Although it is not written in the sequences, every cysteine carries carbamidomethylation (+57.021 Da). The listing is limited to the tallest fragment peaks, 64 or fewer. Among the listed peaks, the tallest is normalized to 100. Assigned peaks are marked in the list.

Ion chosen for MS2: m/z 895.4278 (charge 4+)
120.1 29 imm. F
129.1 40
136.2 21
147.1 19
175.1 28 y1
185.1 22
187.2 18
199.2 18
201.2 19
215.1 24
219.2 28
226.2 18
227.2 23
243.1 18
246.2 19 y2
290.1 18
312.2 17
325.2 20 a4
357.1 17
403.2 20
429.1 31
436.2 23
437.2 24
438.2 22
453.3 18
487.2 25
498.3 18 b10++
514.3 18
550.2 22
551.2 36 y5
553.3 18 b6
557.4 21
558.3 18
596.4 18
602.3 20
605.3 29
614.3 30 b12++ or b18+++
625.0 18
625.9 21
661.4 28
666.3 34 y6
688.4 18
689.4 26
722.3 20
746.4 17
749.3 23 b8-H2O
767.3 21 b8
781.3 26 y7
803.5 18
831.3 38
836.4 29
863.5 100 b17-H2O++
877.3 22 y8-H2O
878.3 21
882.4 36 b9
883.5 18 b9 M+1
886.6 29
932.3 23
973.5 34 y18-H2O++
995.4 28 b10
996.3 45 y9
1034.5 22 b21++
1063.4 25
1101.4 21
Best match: GGHTEATIDLMTLAGFKPAGVLCELTNDDGTM(ox)AR
Probability: 0.90
Modified residues: oxidation on M32; Elemental formula: C150H244N42O53S3; Precursor mass error: -0.8 ppm; Intensity explained: 38%; Backbone bonds with an ion: 11 of 33; Observed mass: 3577.682 Da

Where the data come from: Organism of origin: Salmonella phage SPN3US. The sample: material: cells; medium: M9CA medium with glucose. Protease used: trypsin. The data come from Orbitrap Fusion Lumos. Expect fragment mass errors of up to 0.5 m/z.